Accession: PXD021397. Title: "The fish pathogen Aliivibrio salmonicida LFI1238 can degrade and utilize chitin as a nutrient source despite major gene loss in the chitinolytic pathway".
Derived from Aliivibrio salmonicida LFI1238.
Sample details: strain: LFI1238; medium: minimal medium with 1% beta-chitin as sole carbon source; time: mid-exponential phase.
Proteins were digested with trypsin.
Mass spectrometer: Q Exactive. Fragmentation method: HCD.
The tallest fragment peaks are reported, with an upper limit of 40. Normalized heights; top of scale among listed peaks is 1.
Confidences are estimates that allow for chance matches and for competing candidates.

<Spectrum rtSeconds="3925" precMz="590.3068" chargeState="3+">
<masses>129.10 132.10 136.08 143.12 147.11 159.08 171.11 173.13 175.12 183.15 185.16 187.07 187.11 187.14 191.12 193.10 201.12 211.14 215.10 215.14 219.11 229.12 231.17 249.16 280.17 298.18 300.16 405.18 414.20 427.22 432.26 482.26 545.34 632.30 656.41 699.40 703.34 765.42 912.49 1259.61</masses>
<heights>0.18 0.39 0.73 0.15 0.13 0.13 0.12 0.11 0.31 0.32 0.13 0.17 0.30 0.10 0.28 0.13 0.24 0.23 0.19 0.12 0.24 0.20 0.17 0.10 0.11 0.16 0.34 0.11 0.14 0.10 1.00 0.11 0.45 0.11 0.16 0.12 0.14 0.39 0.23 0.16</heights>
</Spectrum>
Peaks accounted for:
175.12	y1+ +R
432.26	y4+ +GSL
545.34	y5+ +I
765.42	y7+ +GY
912.49	y8+ +F
1259.61	y11+ +SEM
187.07	b2+ +AD
300.16	b3+ +I
159.08	a2+
143.12	internal IG-CO
171.11	internal IG
173.13	internal LS-CO
183.15	internal IP-CO
201.12	internal LS
211.14	internal IP
229.12	internal DI
280.17	internal PLS-H2O
298.18	internal PLS
427.22	internal PLSE
136.08	Y immonium
Match: ADIPLSEMFGYIGSLR
Conf.: 0.90
Chemical formula: C80H125N19O24S | Precursor mass error: +6.8 ppm | Cleavages seen: 8 of 15 | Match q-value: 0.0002 | Observed mass: 1767.899 Da